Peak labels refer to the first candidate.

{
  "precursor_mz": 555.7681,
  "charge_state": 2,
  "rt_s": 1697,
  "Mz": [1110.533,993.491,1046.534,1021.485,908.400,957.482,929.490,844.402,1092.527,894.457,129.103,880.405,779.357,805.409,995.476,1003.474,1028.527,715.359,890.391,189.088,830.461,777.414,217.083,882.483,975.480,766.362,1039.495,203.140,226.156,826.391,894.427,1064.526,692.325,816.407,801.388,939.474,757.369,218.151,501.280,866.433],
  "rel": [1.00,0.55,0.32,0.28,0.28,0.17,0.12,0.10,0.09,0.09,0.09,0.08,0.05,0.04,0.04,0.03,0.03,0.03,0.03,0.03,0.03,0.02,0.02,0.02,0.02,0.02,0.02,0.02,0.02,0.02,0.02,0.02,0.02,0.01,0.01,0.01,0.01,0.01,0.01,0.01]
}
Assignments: 203.140 y2, 766.362 y6, 894.457 y7, 217.083 b2, 501.280 b4, 779.357 b6, 908.400 b7, 1021.485 b8, 830.461 y7-CH4SO, 715.359 b6-CH4SO, 844.402 b7-CH4SO, 890.391 b7-H2O, 957.482 b8-CH4SO, 1003.474 b8-H2O, 189.088 a2, 880.405 a7, 993.491 a8, 1110.533 p
Possible sequences:
  SEKRMM(+15.99)EIA (0.55)
  SEKRM(+15.99)MEIA (0.45)
Protein match: DNA-directed RNA polymerase I subunit RPA49 (POLR1E, Q9GZS1)
Protein positions: 364-372

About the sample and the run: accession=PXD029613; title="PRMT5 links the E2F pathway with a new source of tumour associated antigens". The biological material was derived from Homo sapiens. The sample: strain: HCT116; material: colon cancer cells. Digestion protocol: none (no protease). Run on Orbitrap Fusion Lumos.